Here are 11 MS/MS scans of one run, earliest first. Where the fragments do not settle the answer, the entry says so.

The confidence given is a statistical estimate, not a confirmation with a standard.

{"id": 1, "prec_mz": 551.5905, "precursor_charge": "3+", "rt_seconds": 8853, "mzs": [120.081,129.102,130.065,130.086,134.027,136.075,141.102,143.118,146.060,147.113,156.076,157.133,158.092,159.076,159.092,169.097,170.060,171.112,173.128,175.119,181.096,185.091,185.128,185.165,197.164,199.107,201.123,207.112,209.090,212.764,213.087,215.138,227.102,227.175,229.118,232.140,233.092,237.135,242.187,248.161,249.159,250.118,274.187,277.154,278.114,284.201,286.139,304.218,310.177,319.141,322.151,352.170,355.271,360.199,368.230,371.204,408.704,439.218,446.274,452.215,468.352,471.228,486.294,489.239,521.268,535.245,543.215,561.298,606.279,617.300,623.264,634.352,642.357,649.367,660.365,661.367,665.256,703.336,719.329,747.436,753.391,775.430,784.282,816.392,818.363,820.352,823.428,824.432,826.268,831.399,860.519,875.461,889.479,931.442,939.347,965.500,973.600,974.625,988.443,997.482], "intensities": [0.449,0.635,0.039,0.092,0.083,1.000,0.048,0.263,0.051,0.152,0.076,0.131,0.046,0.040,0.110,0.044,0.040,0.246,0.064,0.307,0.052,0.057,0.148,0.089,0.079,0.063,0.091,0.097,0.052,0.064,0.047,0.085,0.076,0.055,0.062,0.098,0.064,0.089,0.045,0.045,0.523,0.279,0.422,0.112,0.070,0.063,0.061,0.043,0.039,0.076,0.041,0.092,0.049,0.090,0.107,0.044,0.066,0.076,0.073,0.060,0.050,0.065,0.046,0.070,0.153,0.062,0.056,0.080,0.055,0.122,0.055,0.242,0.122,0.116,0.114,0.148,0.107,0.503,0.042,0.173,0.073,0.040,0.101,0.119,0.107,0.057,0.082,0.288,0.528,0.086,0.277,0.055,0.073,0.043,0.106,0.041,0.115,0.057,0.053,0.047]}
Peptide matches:
- KYN(deam)TDC(cm)VQGLTHSK | 50%
Assignments: y1-H2O at 129.10; y1-NH3 at 130.09; Imm-Y at 136.08; y1 at 147.11; y3 at 371.20; b5 at 623.26; y6 at 642.36; y7-NH3 at 753.39; b6 at 784.28

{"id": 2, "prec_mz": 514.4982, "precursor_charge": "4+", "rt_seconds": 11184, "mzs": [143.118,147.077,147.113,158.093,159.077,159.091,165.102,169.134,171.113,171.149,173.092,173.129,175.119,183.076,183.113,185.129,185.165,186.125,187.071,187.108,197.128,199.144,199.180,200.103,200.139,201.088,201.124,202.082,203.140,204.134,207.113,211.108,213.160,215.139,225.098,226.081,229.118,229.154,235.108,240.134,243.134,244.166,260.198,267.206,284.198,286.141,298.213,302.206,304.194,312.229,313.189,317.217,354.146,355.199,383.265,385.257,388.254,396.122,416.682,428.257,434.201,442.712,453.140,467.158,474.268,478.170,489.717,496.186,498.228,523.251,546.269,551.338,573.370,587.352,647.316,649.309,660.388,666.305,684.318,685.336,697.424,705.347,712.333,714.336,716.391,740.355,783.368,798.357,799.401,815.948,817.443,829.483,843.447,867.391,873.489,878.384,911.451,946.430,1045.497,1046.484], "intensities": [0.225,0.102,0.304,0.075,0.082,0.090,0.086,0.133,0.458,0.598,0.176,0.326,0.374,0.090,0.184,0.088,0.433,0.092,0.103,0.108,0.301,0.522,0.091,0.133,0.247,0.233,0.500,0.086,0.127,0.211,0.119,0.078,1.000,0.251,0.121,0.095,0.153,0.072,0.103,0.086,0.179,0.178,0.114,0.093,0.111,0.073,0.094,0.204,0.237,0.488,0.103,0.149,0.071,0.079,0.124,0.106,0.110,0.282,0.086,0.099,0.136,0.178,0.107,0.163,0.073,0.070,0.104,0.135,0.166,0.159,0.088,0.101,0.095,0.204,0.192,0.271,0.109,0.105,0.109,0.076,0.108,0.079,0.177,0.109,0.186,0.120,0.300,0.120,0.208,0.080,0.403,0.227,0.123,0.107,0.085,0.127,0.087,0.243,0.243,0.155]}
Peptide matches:
- KDHADVSNQLYAC(cm)YAIGK at M+1 | 90%
Mods: carboxymethylation on C13; Cleavages seen: 9 of 17; Order not fixed by the main ion series: K1-N8, C13-Y14
Assignments: y1 at 147.11; y2-H2O at 186.13; y2-NH3 at 187.11; y2 at 204.13; y3 at 317.22; y4 at 388.25; b8++ at 434.20; b9-NH3++ at 489.72; b9++ at 498.23; y6 at 712.33; y7 at 783.37; b8 at 867.39; y8 at 946.43

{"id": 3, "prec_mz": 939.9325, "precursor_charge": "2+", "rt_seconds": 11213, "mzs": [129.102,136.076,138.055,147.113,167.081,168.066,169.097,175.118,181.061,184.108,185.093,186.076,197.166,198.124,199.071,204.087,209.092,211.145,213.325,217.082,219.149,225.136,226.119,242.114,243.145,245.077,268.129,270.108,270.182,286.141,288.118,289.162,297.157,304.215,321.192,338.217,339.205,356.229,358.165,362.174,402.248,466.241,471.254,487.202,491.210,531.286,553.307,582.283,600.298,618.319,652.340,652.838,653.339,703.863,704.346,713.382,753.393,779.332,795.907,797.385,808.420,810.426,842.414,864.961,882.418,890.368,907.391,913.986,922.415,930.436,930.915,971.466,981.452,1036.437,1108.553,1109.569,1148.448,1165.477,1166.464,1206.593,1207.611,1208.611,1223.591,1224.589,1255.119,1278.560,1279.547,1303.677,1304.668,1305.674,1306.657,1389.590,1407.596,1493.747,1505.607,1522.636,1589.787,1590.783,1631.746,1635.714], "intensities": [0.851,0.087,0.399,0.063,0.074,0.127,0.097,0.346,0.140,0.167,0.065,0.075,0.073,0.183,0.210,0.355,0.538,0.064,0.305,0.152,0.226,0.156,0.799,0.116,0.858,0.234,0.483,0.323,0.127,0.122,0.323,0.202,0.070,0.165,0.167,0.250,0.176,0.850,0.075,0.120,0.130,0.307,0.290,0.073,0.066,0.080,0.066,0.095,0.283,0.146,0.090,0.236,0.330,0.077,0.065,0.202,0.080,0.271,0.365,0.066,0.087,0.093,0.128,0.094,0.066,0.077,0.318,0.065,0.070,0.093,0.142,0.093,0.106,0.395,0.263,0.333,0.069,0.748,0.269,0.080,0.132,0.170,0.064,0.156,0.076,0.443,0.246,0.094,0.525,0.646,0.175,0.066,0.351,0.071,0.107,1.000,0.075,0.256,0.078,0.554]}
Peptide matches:
- NKIDELEEQC(cm)SEINR at M+1 | 99%
Mods: carboxymethylation on C10; Cleavages seen: 13 of 14; Order not fixed by the main ion series: N1-K2
Assignments: y1 at 175.12; int(SE-H2O) at 199.07; int(SE) at 217.08; b2-H2O at 225.14; b2-NH3 at 226.12; b2 at 243.15; int(DE) at 245.08; y2 at 289.16; b3-H2O at 338.22; b3-NH3 at 339.21; b3 at 356.23; y3 at 402.25; b4 at 471.25; int(DELE) at 487.20; y4 at 531.29; b5-H2O at 582.28; b5 at 600.30; y5 at 618.32; b6 at 713.38; y6 at 779.33; b7 at 842.41; y7-NH3 at 890.37; y7 at 907.39; precursor-NH3++ at 930.92; b8 at 971.47; y8 at 1036.44; y9-NH3 at 1148.45; y9 at 1165.48; y10 at 1278.56; y11-H2O at 1389.59; y11 at 1407.60; y12-NH3 at 1505.61; y12 at 1522.64; y13 at 1635.71

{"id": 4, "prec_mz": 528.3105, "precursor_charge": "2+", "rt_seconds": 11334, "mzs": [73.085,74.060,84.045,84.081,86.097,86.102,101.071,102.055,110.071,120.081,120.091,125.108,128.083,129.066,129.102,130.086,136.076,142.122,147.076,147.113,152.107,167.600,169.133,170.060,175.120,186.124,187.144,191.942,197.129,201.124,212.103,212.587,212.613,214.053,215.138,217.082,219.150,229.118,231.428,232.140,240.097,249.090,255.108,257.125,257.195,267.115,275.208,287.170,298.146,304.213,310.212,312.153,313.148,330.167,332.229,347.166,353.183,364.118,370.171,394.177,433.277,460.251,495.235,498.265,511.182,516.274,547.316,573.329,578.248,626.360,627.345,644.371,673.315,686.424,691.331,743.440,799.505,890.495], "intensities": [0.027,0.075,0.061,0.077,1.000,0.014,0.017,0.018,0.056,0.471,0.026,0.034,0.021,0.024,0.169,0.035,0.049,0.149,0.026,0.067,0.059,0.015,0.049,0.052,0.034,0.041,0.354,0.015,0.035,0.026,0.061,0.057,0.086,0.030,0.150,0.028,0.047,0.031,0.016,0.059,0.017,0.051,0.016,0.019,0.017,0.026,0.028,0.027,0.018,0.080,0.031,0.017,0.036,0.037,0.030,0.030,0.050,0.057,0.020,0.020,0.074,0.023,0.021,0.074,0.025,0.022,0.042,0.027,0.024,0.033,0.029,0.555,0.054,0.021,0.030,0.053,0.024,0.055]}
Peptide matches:
- QQLLLLN(deam)GR | 50%
Assignments: Imm-Q-NH3 at 84.05; Imm-L/I at 86.10; a1 at 101.07; y1 at 175.12; y2 at 232.14; b2-NH3 at 240.10; b2 at 257.13; y5++ at 287.17; y3 at 347.17; b3-NH3 at 353.18; y4 at 460.25; y5 at 573.33; y6 at 686.42; y7 at 799.51

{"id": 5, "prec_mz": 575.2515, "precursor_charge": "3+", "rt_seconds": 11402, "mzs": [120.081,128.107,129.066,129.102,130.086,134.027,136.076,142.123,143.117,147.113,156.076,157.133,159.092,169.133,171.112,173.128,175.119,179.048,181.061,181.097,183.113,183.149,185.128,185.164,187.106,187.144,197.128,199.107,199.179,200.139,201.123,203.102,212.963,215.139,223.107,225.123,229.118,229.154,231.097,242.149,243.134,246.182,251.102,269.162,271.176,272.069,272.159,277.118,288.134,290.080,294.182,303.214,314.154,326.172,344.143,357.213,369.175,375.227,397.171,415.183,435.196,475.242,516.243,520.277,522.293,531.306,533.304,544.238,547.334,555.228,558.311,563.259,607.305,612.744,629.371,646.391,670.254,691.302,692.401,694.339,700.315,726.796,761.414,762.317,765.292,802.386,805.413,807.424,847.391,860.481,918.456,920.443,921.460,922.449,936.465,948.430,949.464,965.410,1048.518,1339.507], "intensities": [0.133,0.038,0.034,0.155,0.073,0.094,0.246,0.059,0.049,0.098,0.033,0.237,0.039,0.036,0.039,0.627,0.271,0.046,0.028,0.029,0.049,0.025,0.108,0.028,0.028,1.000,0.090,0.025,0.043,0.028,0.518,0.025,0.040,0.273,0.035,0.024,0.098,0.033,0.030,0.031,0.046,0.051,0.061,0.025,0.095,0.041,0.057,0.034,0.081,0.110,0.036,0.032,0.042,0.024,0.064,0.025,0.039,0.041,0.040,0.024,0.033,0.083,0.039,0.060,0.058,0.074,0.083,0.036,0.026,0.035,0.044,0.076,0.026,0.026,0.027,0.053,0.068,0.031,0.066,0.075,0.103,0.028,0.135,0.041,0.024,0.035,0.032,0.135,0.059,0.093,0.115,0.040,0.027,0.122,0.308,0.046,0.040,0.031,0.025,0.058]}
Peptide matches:
- SIAIDDC(cm)TFHQC(cm)VR | 99%
Mods: carboxymethylation on C7 and carboxymethylation on C12; Cleavages seen: 11 of 13; Order not fixed by the main ion series: S1-I2, C12-V13
Assignments: Imm-F at 120.08; a2 at 173.13; y1 at 175.12; b2-H2O at 183.11; b2 at 201.12; b3 at 272.16; int(IDD) at 344.14; int(AIDD) at 415.18; y3 at 435.20; y8++ at 555.23; y4 at 563.26; y9++ at 612.74; y10++ at 670.25; y5 at 700.32; y11++ at 726.80; y12++ at 762.32; y6 at 847.39; y7 at 948.43; y10 at 1339.51

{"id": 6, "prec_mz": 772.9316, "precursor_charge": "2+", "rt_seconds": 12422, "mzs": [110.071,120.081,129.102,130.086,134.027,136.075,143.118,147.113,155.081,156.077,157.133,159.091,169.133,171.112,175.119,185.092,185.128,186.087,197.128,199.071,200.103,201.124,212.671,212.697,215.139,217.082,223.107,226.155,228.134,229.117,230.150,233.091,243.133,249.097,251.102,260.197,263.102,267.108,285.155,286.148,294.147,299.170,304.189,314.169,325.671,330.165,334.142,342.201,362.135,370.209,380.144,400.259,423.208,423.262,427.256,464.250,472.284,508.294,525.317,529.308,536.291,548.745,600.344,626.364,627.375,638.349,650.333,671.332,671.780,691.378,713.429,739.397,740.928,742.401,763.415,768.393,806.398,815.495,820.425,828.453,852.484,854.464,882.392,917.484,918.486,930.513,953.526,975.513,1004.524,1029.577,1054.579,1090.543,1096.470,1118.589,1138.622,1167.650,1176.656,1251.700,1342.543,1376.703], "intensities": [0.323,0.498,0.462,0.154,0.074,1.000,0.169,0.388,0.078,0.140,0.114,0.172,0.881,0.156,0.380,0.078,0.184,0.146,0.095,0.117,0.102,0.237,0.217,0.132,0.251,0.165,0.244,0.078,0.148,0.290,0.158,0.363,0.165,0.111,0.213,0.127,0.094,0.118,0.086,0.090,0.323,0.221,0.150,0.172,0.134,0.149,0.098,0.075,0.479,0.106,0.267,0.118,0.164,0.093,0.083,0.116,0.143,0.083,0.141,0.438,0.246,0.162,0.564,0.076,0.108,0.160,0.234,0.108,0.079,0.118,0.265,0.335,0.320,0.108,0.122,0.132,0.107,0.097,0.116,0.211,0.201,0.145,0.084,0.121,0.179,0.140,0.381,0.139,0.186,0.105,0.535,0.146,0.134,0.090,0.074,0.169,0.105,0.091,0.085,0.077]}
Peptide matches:
- IAELLSPGTVDSLTK at M+1 | 90%
Mods: none; Cleavages seen: 8 of 14; Order not fixed by the main ion series: I1-A2, T9-T14
Assignments: y1-H2O at 129.10; y1-NH3 at 130.09; y1 at 147.11; a2 at 157.13; b2 at 185.13; y2-H2O at 230.15; b3 at 314.17; b4 at 427.26; b6 at 627.38; y7 at 763.42; y8 at 820.43; y9 at 917.48; y9 13C at 918.49; y10 at 1004.52

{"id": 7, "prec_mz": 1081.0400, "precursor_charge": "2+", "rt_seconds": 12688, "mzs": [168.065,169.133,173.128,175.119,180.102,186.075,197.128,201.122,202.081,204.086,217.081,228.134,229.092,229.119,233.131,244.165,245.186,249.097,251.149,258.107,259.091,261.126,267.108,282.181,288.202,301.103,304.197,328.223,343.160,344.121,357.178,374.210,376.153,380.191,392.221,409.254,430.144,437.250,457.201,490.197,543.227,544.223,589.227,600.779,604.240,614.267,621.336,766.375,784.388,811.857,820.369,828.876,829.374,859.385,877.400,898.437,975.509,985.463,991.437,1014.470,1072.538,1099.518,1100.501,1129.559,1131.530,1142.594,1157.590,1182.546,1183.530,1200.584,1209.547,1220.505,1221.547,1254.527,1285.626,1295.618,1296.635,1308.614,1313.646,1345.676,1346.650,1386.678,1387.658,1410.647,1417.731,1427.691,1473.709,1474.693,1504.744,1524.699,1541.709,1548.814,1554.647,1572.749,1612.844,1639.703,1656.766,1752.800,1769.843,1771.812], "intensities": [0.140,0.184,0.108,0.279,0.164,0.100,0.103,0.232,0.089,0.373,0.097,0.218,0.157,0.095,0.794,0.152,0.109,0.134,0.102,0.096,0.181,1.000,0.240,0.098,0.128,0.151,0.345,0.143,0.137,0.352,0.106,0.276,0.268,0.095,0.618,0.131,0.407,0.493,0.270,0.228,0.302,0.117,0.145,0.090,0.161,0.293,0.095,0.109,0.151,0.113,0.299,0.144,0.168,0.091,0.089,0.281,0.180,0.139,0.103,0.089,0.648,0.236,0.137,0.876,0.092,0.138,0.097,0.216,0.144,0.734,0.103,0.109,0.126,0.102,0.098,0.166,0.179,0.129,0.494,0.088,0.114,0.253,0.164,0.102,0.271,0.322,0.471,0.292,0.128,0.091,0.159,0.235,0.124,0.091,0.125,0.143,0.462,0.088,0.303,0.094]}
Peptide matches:
- SIVHPSYNSNTLNNDIM(ox)LI | 99%
Mods: oxidation on M17; Cleavages seen: 14 of 18; Order not fixed by the main ion series: S1-I2, V3-H4, P5-S6
Assignments: a2 at 173.13; b2 at 201.12; y2 at 245.19; b3-H2O at 282.18; y3-CH4SO at 328.22; int(NDI) at 343.16; int(NND) at 344.12; y3-H2O at 374.21; int(DIM(ox)) at 376.15; y3 at 392.22; a4 at 409.25; b4 at 437.25; int(LNND) at 457.20; int(NDIM(ox)) at 490.20; b11++ at 600.78; b6 at 621.34; b7-H2O at 766.38; b7 at 784.39; b15-NH3++ at 820.37; b15++ at 828.88; b15++ 13C at 829.37; b8 at 898.44; b9 at 985.46; precursor-NH3++ at 1072.54; b10 at 1099.52; b11-H2O at 1182.55; b11-NH3 at 1183.53; b11 at 1200.58; b12-H2O at 1295.62; b12-NH3 at 1296.64; b12 at 1313.65; b13-NH3 at 1410.65; b13 at 1427.69; b14-NH3 at 1524.70; b14 at 1541.71; b15-NH3 at 1639.70; b15 at 1656.77; b16-NH3 at 1752.80; b16 at 1769.84

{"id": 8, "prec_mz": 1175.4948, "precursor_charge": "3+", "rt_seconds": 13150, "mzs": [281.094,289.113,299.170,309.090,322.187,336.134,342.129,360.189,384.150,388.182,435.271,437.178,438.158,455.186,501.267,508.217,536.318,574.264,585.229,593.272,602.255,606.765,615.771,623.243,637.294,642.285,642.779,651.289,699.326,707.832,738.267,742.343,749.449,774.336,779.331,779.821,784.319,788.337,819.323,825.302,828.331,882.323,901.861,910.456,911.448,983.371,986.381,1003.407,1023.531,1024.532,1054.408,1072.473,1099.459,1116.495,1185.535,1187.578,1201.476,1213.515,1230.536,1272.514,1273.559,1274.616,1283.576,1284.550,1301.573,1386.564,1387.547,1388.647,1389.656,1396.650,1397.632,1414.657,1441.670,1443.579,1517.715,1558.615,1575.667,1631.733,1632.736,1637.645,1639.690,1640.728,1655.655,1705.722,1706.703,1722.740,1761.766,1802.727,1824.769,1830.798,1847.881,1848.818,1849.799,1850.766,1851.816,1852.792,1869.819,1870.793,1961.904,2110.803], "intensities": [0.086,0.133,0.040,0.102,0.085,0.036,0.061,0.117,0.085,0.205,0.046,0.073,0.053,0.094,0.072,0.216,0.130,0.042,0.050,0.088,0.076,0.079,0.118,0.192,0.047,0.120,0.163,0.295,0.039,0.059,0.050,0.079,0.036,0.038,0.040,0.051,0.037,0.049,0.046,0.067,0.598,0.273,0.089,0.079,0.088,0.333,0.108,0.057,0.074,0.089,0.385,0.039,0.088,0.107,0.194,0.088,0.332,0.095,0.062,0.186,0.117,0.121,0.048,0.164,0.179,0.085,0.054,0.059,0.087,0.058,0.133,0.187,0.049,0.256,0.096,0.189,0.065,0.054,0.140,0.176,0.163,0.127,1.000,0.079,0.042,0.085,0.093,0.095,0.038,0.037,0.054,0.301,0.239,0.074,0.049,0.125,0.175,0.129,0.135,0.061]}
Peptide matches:
- QTFTGHESDINAIC(cm)FFPN(deam)GNAFATGSDDATC(cm)R | 98%
Mods: carboxymethylation on C14, deamidation on N18 and carboxymethylation on C31; Cleavages seen: 22 of 31; Order not fixed by the main ion series: Q1-D9, C31-R32
Assignments: int(C(cm)F-CO) at 281.09; int(INA) at 299.17; int(C(cm)F) at 309.09; y2 at 336.13; int(PN(deam)GN) at 384.15; y3 at 437.18; int(PN(deam)GNA) at 455.19; y4 at 508.22; int(PN(deam)GNAF) at 602.26; b11-H2O++ at 606.77; b11++ at 615.77; y5 at 623.24; b12-H2O++ at 642.29; b12-NH3++ at 642.78; b12++ at 651.29; b13++ at 707.83; y6 at 738.27; b14-H2O++ at 779.33; b7-NH3 at 784.32; b14++ at 788.34; y16-H2O++ at 819.32; y7 at 825.30; y16++ at 828.33; y8 at 882.32; y17++ at 901.86; y9 at 983.37; b9-NH3 at 986.38; b9 at 1003.41; y10 at 1054.41; b10-NH3 at 1099.46; b10 at 1116.50; y11 at 1201.48; b11-NH3 at 1213.52; b11 at 1230.54; y12 at 1272.51; b12-NH3 at 1284.55; b12 at 1301.57; y13 at 1386.56; b13-H2O at 1396.65; b13-NH3 at 1397.63; b13 at 1414.66; y14 at 1443.58; y15 at 1558.62; b14 at 1575.67; y16-H2O at 1637.65; y16 at 1655.66; b15-NH3 at 1705.72; b15 at 1722.74; y17 at 1802.73; b16-NH3 at 1852.79; b16 at 1869.82; y19 at 2110.80

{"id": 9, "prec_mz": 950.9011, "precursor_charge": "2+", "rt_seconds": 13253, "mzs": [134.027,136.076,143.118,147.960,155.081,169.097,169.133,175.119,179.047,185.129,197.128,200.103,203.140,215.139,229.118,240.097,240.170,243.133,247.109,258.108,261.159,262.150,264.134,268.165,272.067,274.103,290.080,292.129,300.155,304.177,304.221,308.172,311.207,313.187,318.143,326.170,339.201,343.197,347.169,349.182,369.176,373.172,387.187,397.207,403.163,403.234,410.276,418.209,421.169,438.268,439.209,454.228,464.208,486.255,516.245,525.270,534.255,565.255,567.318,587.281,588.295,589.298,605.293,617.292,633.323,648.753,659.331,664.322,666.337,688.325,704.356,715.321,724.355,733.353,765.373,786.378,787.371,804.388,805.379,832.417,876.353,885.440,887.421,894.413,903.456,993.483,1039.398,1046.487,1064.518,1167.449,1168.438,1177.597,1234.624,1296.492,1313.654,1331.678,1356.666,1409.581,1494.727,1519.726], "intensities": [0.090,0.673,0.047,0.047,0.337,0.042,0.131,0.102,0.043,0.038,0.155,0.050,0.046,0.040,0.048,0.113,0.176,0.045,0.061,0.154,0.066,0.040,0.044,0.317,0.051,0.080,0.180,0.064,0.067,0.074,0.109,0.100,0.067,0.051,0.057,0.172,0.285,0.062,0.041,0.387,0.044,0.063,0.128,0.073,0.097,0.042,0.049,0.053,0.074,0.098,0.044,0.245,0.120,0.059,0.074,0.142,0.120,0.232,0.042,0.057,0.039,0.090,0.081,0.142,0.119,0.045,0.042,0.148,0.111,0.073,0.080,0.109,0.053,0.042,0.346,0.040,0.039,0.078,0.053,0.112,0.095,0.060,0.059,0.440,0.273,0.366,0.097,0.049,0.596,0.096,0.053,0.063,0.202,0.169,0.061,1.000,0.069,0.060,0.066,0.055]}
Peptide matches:
- VAHMEFC(cm)YQELC(cm)QLA | 90%
Mods: carboxymethylation on C7 and carboxymethylation on C12; Cleavages seen: 8 of 14; Order not fixed by the main ion series: V1-H3, E5-F6, C7-Y8, C12-Q13, L14-A15
Assignments: Imm-Y at 136.08; a2 at 143.12; y2-H2O at 185.13; y2 at 203.14; b3 at 308.17; y3-H2O at 313.19; b4 at 439.21; y5 at 605.29; b10++ at 648.75; b6 at 715.32; b8 at 1039.40; b9 at 1167.45; b10 at 1296.49; b11 at 1409.58

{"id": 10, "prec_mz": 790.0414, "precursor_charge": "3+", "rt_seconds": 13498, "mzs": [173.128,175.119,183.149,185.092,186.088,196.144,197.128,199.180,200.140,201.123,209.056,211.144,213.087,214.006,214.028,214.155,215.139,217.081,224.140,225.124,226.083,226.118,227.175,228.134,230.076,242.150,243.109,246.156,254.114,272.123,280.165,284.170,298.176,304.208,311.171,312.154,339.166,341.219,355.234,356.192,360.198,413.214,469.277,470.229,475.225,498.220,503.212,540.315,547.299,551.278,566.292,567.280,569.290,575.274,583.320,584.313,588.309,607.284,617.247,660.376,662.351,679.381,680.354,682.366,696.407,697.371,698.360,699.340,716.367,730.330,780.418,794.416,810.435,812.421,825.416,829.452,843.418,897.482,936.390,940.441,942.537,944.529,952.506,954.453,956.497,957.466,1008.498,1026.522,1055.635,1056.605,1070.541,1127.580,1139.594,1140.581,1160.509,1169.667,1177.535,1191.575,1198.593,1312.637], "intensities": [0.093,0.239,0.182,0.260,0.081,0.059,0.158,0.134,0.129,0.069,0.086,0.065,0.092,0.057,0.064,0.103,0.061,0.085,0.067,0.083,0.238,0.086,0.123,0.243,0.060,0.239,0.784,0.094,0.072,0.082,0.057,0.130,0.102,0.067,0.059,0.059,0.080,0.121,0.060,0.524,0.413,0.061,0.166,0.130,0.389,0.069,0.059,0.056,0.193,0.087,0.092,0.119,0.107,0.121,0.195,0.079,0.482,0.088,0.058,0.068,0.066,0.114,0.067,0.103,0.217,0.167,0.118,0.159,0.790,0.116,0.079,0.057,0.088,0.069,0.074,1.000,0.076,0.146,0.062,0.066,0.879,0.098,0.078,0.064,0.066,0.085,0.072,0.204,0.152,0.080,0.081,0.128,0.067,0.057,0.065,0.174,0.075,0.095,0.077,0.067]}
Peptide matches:
- QLENVLDDLDPESAM(ox)LPAGFR with a sodium ion in place of a proton (+21.982 Da) (unlocalised) | 40%
Assignments: y1 at 175.12; a2 at 214.16; b2-H2O at 224.14; b2-NH3 at 225.12; b2 at 242.15; y5 at 547.30; b5-H2O at 566.29; b5-NH3 at 567.28; b5 at 584.31; y6 at 660.38; b6-H2O at 679.38; b6-NH3 at 680.35; b7-H2O at 794.42; b7 at 812.42; y11-CH4SO at 1127.58; b10-NH3 at 1160.51; b10 at 1177.54; y11 at 1191.58

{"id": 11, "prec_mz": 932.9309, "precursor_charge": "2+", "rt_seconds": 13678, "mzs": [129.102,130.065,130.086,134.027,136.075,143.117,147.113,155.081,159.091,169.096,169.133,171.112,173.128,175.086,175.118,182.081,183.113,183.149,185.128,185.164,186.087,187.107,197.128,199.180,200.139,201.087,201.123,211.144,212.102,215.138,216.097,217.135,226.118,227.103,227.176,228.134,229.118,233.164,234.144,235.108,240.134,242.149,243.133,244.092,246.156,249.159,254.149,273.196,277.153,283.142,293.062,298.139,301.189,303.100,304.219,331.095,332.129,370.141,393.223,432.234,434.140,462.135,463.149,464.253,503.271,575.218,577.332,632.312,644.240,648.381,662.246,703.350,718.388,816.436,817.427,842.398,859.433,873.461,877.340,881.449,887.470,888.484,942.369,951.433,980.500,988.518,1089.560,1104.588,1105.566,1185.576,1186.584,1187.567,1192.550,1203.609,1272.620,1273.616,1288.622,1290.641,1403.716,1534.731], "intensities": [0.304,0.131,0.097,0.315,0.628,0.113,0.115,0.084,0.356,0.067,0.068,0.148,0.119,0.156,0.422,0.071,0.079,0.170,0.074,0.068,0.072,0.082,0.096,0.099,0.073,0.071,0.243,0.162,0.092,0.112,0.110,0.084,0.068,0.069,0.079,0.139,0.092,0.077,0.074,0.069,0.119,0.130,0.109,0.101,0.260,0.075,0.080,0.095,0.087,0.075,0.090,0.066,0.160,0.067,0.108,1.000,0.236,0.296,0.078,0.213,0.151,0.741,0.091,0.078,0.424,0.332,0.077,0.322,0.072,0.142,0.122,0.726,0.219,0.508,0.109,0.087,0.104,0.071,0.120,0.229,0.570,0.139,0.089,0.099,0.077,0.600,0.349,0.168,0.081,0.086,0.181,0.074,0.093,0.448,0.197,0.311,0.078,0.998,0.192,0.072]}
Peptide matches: unidentified

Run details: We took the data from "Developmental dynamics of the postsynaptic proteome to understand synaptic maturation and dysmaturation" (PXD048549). Species listed for the study: Callithrix jacchus and Mus musculus. Conditions of this sample: health: normal; time: adult; extract: postsynaptic density fraction. Protease: trypsin. MS instrument: Q Exactive HF-X | fragmentation: HCD.